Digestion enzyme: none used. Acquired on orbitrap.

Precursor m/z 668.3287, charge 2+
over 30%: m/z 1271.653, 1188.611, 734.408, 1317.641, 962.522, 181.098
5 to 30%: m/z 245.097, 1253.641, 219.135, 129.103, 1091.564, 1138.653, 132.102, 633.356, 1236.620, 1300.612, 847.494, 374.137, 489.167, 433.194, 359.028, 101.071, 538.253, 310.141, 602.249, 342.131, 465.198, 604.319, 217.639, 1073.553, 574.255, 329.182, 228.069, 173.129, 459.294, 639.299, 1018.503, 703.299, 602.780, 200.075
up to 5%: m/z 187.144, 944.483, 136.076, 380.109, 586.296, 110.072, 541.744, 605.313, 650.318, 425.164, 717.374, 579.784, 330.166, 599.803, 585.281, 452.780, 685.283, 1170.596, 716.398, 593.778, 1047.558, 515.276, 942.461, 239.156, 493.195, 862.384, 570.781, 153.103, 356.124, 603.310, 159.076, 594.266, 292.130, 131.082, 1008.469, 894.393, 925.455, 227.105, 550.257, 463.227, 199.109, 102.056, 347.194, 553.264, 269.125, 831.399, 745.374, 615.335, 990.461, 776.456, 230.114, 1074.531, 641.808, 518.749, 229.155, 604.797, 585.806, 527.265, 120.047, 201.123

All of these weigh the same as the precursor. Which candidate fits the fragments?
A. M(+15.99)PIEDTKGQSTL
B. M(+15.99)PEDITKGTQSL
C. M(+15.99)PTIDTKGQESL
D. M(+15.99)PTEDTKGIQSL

B, that is, M(+15.99)PEDITKGTQSL. Matches among the b and y ions: 10 for A, 16 for B, 7 for C and 7 for D.

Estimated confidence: almost certain
Peaks accounted for: 1188.61 y11 | 734.41 y7 | 962.52 y9 | 181.10 b2-CH4SO | 245.10 b2 | 219.14 y2 | 1091.56 y10 | 132.10 y1 | 633.36 y6 | 847.49 y8 | 374.14 b3 | 489.17 b4 | 101.07 Imm-Q | 538.25 b5-CH4SO | 310.14 b3-CH4SO | 602.25 b5 | 342.13 internal PED | 1073.55 y10-H2O | 574.26 a5 | 329.18 y3-H2O | 639.30 b6-CH4SO | 703.30 b6 | 602.78 b11++ | 586.30 y11-NH3++ | 717.37 y7-NH3 | 330.17 y3-NH3 | 685.28 b6-H2O | 1170.60 y11-H2O | 716.40 y7-H2O | 593.78 b11-H2O++ | 356.12 b3-H2O | 159.08 internal GT | 594.27 b11-NH3++ | 131.08 internal GT-CO | 227.11 internal PE | 550.26 b10-H2O++ | 199.11 internal PE-CO | 102.06 Imm-E | 347.19 y3 | 831.40 b7 | 230.11 internal TQ | 1074.53 y10-NH3 | 585.81 y11-H2O++ | 120.05 a1 | 201.12 y2-H2O